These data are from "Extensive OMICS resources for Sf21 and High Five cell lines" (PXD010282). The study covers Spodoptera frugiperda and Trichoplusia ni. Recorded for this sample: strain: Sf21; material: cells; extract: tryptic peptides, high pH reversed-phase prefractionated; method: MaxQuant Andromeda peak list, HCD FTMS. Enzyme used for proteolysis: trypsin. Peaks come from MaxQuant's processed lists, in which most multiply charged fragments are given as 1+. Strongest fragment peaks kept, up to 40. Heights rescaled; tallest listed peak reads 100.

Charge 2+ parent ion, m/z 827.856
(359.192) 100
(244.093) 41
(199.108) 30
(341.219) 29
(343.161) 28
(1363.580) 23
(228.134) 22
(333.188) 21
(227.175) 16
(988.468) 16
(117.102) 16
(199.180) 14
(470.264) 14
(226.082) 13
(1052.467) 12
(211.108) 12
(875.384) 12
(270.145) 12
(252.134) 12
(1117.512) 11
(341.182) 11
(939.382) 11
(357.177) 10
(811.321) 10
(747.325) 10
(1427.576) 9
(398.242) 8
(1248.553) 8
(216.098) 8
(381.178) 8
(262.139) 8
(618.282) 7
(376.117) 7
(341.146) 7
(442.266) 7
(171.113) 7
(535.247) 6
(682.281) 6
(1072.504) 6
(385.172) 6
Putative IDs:
1) VQDMELQEM(ox)SDTGR 99%
Modifications: oxidation on M9
Monoisotopic mass: 1653.6974 Da
Share of listed intensity explained: 38%
Bonds covered: 8 of 13
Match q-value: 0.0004
Precursor neutral mass: 1653.697 Da
Marked peaks: 343.161 is b3, 1363.580 is y12-CH4SO, 228.134 is b2, 333.188 is y3, 988.468 is y9-CH4SO, 1052.467 is y9, 211.108 is b2-NH3, 875.384 is y8-CH4SO, 1117.512 is y10-CH4SO, 939.382 is y8, 811.321 is y7, 747.325 is y7-CH4SO, 1427.576 is y12, 1248.553 is y11-CH4SO, 618.282 is y6-CH4SO, 376.117 is internal DME, 535.247 is y5, 682.281 is y6